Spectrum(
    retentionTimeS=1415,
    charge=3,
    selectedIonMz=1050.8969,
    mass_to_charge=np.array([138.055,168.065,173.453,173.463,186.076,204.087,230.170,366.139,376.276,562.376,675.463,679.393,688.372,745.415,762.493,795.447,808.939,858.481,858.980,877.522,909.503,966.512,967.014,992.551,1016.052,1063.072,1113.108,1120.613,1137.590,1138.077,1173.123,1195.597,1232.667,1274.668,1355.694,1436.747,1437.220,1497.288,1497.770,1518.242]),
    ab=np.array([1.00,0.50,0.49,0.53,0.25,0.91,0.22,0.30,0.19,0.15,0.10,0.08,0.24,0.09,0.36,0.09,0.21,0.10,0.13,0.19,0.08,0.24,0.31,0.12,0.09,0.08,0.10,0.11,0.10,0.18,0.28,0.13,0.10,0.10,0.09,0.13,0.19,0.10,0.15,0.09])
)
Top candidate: [TMT6plex]-TEIDK[TMT6plex]PSQMQVTDVQDN[Deamidated]SISVK[TMT6plex] - very high
Mods: a TMT 6/10/11-plex tag on the N-terminus, a TMT 6/10/11-plex tag on K5, deamidation on N17 and a TMT 6/10/11-plex tag on K22 | Theoretical neutral mass: 3149.6734 Da | Error: -1.5 ppm | Matched intensity: 33% | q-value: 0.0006 | Source protein: Fibronectin (FN1, P02751) | Protein's organism: Homo sapiens | Neutral mass: 3149.669 Da | Order not fixed by the main ion series: T1-D4, K5-Q8, M9-Q10, T12-D13, S20-V21
Ion assignments: 376.276 y1, 562.376 y3, 675.463 y4, 762.493 y5, 877.522 y6, 992.551 y7, 1120.613 y8, 688.372 b4, 679.393 b8++, 808.939 b10++, 858.481 b11++, 966.512 b13++, 1016.052 b14++, 1137.590 b16++, 230.170 cleaved tag, 858.980 b11++ isotope, 967.014 b13++ isotope

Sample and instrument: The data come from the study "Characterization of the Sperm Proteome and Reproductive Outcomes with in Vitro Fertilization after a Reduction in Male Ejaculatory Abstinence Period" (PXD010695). Taxon: Homo sapiens. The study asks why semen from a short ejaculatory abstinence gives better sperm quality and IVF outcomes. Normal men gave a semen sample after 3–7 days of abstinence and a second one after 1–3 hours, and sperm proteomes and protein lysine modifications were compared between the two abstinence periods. Conditions of this sample: material: sperm from semen; clinical group: normal. The peptides come from proteins digested with trypsin. Instrument: Orbitrap Fusion; fragmentation: HCD.